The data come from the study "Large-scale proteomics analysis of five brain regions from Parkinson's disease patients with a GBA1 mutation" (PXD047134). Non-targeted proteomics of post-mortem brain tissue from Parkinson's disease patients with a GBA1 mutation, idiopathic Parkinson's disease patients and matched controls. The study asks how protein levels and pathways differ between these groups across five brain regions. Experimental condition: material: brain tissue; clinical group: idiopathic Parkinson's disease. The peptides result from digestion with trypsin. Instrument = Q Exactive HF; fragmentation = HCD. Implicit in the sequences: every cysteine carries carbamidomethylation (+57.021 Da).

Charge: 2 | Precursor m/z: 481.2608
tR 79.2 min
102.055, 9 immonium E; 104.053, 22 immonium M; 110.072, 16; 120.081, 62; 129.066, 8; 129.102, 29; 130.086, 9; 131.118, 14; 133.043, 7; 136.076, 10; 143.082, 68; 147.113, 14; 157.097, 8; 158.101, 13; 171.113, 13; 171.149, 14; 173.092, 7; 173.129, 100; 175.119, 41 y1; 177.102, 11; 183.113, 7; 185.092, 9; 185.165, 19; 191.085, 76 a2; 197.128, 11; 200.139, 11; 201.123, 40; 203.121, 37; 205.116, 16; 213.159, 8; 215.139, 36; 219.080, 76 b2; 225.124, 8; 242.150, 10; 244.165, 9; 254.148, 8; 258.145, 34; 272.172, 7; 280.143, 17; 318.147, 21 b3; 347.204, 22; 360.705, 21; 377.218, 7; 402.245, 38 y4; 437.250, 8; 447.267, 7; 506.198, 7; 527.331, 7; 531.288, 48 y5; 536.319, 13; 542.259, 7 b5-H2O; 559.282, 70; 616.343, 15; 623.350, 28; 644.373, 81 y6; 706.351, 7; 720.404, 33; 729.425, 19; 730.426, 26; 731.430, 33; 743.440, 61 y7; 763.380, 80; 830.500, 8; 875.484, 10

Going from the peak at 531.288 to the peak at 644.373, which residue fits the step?
The observed gap, 113.085, agrees with the residue mass of leucine or isoleucine (L/I), 113.084.

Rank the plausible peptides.
1) SMVLEGGIR	99%
Likely interfering peptide: SLGFPDATR (2+), giving b2 201.123, b3 258.145, y3 347.204, y5 559.282, y6 706.351